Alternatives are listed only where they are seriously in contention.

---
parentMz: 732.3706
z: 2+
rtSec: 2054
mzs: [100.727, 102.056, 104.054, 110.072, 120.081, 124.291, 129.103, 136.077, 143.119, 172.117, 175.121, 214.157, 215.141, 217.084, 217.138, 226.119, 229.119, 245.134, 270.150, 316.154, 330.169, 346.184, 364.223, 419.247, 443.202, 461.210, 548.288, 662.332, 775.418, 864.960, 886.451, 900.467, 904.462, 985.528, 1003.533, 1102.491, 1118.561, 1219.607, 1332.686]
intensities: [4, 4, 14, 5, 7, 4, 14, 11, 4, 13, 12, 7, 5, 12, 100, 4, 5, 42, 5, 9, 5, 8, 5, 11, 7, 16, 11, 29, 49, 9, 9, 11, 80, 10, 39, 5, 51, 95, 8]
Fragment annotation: 175.12 y1 +R, 419.25 y3 +ML, 548.29 y4 +E, 662.33 y5 +N, 775.42 y6 +L, 904.46 y7 +E, 1003.53 y8 +V, 1118.56 y9 +D, 1219.61 y10 +T, 1332.69 y11 +L, 245.13 b2 +ML, 346.18 b3 +T, 461.21 b4 +D, 886.45 y7-H2O, 985.53 y8-H2O, 443.20 b4-H2O, 217.14 a2, 215.14 LT internal, 217.08 TD internal, 229.12 VE internal, 316.15 TDV internal, 330.17 LTD internal, 102.06 imm(E), 104.05 imm(M)
Likeliest peptide: MLTDVELNEMLR
Conf.: 99%
Elemental formula: C61H106N16O21S2; Precursor mass error: +7.3 ppm; Protein match: indole-3-glycerol-phosphate synthase (C3Y92_17765, A0A4V0YR91); Measured neutral mass: 1462.727 Da

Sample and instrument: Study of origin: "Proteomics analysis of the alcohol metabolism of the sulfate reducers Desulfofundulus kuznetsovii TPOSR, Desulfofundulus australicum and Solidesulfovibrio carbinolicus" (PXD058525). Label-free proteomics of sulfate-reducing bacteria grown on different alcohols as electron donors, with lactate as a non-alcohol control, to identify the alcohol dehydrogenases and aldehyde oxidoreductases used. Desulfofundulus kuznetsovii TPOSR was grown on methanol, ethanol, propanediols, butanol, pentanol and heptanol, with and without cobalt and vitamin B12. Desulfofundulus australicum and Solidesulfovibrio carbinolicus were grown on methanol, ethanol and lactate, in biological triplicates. Conditions of this sample: material: cells; genotype: wild type; treatment: electron donor: ethanol; dose: 20 mM; medium: sulfate basal medium with cobalt and vitamin B12; time: mid-exponential phase. enzyme=trypsin. Spectra were recorded on Orbitrap Exploris 480 using HCD fragmentation.